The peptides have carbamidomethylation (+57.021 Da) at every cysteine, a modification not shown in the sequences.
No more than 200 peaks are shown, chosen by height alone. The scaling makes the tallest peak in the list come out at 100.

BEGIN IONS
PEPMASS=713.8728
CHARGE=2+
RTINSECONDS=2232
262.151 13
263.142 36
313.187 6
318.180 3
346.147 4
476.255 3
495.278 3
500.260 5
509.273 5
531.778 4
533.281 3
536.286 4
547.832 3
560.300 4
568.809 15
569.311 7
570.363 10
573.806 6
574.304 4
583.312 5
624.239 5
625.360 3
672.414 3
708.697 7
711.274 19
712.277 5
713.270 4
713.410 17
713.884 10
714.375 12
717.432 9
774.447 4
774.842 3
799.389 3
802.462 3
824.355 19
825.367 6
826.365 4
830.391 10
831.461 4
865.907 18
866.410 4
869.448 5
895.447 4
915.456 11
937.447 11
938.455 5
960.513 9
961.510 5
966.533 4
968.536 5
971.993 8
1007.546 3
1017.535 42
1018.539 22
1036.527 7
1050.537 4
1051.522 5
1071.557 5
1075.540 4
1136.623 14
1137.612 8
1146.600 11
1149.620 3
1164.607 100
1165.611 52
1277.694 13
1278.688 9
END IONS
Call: KLGTGLFGGEGFIM (99%)
Mods: none; Elemental formula: C66H103N15O18S; Calculated monoisotopic mass: 1425.7326 Da; Precursor error: -1.1 ppm; Share of listed intensity explained: 51%; Cleavages seen: 8 of 13; Protein: TIGR00266 family protein (MXAN_0412, Q1DF90); Taxon: Myxococcus xanthus; Observed mass: 1425.731 Da; Peptide ends: one end was not made by the enzyme; Order not shown by the fragments: K1-L6
Explained peaks:
- b12, 1164.607
- b12 iso1, 1165.611
- b11, 1017.535
- y2, 263.142
- b11 iso1, 1018.539
- b13, 1277.694
- b12-H2O, 1146.600
- b6, 570.363
- b10, 960.513
- b13 iso1, 1278.688
- b7, 717.432
- b12-H2O++, 573.806
- b10 iso1, 961.510
- b11-H2O++, 500.260
- b11++, 509.273
- b8, 774.447
- b9, 831.461
- b12-H2O++ iso1, 574.304
- internal-GLF, 318.180

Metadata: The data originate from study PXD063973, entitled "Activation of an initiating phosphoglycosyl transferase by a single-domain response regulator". organism=Myxococcus xanthus DK 1622. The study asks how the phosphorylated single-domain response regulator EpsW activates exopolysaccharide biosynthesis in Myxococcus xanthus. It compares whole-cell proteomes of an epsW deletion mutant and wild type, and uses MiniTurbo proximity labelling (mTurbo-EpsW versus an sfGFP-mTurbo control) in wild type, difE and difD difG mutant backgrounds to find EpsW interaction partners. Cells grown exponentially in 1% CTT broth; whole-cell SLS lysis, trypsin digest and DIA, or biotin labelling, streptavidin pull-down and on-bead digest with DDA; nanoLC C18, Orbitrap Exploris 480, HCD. Conditions of this sample: strain: DK1622 background; material: cells. The digestion used trypsin. Acquisition: HCD on Orbitrap Exploris 480.